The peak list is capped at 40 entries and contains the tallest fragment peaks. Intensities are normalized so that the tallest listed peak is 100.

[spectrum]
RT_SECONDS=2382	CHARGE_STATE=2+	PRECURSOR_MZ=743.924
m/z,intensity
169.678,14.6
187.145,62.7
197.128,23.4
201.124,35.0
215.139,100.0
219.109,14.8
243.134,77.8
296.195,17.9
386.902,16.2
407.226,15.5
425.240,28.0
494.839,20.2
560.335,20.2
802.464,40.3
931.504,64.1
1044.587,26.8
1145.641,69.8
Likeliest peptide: ELVTIEELNSVLK - 0.99
Modifications: none
Bonds covered: 6 of 12
Peak assignments:
- int VT, 201.124
- a2, 215.139
- b2, 243.134
- b4-18, 425.240
- y5, 560.335
- y7, 802.464
- y8, 931.504
- y9, 1044.587
- y10, 1145.641

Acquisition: The sample: organism: Plasmodium falciparum; strain: NF54; extract: streptavidin pull-down of biotinylated proteins; method: nanoLC-MS/MS Orbitrap Exploris 480 DDA positive mode. Enzymatic digestion was performed using trypsin. Tandem mass spectra were obtained by HCD.